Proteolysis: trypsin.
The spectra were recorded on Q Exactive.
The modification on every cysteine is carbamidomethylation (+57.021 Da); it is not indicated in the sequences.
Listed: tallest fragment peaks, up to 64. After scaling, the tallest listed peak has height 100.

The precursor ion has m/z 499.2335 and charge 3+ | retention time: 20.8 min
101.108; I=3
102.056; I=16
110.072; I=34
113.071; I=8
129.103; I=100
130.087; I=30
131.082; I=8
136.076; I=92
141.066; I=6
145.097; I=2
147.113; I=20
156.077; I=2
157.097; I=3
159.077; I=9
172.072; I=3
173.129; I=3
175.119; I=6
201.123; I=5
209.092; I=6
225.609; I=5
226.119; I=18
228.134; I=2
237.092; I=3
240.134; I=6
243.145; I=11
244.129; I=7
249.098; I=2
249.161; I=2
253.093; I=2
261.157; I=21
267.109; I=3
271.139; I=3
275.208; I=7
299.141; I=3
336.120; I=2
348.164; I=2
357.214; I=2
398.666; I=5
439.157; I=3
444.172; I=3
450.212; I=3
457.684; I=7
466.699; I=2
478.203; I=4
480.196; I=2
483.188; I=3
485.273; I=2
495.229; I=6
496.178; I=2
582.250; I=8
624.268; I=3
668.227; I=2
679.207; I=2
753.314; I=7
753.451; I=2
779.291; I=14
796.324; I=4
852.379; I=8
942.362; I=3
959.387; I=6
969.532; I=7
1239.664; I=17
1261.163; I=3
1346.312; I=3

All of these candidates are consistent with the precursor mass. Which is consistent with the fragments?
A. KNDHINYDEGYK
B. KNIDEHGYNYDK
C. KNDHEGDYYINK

C.

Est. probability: 99%
Ions assigned:
ion	m/z
y1	147.113
y2	261.157
y2 2+	131.082
b2	243.145
b4	495.229
b5	624.268
b7	796.324
b7 2+	398.666
b8	959.387
b8 2+	480.196
y1-H2O	129.103
y1-NH3	130.087
y2-NH3	244.129
y3-NH3	357.214
b2-NH3	226.119
b2-H2O 2+	113.071
b4-NH3	478.203
b7-NH3	779.291
b8-NH3	942.362
a1	101.108
int(IN)	228.134
int(HE-H2O)	249.098
int(DH)	253.093
int(HE)	267.109
int(GDY)	336.120
int(DHEG)	439.157
int(NDHE)	496.178
imm. E	102.056
imm. H	110.072
imm. Y	136.076